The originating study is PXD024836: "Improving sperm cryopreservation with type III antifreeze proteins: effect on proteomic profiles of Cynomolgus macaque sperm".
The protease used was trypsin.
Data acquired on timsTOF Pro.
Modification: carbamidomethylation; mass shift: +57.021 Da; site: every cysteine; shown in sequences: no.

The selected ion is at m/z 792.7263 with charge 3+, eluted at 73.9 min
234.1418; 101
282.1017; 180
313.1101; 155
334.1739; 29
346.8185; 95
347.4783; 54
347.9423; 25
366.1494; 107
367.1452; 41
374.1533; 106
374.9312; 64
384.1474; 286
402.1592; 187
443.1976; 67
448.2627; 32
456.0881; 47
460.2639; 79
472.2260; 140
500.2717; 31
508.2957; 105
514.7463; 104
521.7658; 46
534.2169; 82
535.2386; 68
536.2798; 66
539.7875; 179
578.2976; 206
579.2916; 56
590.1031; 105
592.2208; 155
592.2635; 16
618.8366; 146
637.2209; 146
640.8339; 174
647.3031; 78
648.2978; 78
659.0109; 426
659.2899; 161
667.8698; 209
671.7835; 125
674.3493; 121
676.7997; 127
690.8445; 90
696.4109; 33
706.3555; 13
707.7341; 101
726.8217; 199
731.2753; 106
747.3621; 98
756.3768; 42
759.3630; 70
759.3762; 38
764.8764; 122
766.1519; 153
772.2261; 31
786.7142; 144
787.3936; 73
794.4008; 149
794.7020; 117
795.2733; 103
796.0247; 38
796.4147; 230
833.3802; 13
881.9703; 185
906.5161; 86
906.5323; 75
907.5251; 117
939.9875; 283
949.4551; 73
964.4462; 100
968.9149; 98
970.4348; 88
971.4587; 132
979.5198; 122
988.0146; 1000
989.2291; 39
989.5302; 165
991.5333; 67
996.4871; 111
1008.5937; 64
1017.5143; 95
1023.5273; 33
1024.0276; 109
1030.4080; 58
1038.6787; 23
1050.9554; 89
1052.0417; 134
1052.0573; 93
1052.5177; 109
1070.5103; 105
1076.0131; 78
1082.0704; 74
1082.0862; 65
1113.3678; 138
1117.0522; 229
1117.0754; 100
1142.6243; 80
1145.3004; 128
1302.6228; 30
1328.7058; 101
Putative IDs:
* GSEGAPDTGYLWHVPLTFITSK (90%)
Mods: none
Elemental formula: C110H162N26O33
Calculated monoisotopic mass: 2375.1798 Da
Mass error: -9.5 ppm
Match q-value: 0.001
Neutral mass: 2375.157 Da
Order not fixed by the main ion series: G1-E3, P6-D7, T8-L11, W12-V14, P15-T20, S21-K22
What each peak is:
mz,ion
234.1418,y2 +SK
906.5323,y8
1328.7058,y11 +WHV
881.9703,y15++
988.0146,y17++ +PD
1023.5273,y18++ +A
1052.0417,y19++ +G
402.1592,b5
979.5198,y17-NH3++
313.1101,b4-H2O
384.1474,b5-H2O
726.8217,b14-H2O++
786.7142,precursor-H2O+++
334.1739,internal GYL
534.2169,internal PDTGY
647.3031,internal PDTGYL